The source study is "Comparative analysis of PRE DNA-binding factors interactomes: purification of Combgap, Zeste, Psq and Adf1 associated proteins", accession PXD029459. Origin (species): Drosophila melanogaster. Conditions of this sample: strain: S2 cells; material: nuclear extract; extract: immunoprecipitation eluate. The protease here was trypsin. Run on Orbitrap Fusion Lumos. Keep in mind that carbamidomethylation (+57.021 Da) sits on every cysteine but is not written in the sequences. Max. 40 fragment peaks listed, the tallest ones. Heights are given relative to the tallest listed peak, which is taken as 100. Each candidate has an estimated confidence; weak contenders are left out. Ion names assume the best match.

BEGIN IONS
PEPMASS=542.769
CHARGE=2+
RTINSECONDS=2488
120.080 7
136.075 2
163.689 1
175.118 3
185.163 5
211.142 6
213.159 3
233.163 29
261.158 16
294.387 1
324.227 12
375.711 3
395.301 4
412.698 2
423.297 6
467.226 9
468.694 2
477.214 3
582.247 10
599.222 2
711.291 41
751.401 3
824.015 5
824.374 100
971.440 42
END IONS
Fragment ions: 175.12 (y1), 467.23 (y3), 582.25 (y4), 711.29 (y5), 824.37 (y6), 971.44 (y7), 261.16 (b2), 477.21 (y7-H2O++), 233.16 (a2), 120.08 (immonium F), 136.08 (immonium Y)
Leading candidate: IFIEDYER (0.99)
Modified residues: none
Formula: C50H73N11O16
Calculated monoisotopic mass: 1083.5237 Da
Share of listed intensity explained: 83%
Backbone bonds with an ion: 6 of 7
Source protein: FGFR1 oncogene partner 2 homolog (Fgop2, Q9VM65)
Residues: 89-96
Protein's organism: Drosophila melanogaster
Precursor neutral mass: 1083.523 Da